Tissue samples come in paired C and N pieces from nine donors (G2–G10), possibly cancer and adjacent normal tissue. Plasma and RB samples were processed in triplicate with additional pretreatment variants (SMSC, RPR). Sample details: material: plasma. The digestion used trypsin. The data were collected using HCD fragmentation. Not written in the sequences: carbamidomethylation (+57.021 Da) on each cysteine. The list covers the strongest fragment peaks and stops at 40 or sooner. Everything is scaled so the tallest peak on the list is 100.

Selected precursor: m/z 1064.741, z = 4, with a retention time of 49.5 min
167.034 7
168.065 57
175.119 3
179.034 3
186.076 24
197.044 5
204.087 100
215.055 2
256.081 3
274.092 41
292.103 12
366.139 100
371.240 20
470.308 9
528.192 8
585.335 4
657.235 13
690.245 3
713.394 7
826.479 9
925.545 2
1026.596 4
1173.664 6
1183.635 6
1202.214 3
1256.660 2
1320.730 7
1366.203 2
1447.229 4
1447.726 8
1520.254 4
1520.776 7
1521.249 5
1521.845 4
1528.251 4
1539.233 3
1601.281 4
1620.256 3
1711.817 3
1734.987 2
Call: VSNQTLSLFFTVLQDVPVR carrying about 2093 Da of N-glycan of unsettled composition
Confidence in the match: 0.90
Other possibilities: none close
Annotation:
167.034 7 ?
168.065 57 oxonium HexNAc-2H2O
175.119 3 y1
179.034 3 ?
186.076 24 oxonium HexNAc-H2O
197.044 5 ?
204.087 100 oxonium HexNAc
215.055 2 ?
256.081 3 ?
274.092 41 ?
292.103 12 ?
366.139 100 oxonium HexHexNAc
371.240 20 y3
470.308 9 y4
528.192 8 oxonium Hex2HexNAc
585.335 4 y5
657.235 13 ?
690.245 3 ?
713.394 7 y6
826.479 9 y7
925.545 2 y8
1026.596 4 y9
1173.664 6 y10
1183.635 6 Y1^2+
1202.214 3 ?
1256.660 2 Y1+Fuc^2+
1320.730 7 y11
1366.203 2 Y3^2+
1447.229 4 Y4^2+
1447.726 8 Y4^2+ isotope
1520.254 4 ?
1520.776 7 ?
1521.249 5 ?
1521.845 4 ?
1528.251 4 Y5^2+
1539.233 3 ?
1601.281 4 ?
1620.256 3 ?
1711.817 3 ?
1734.987 2 y15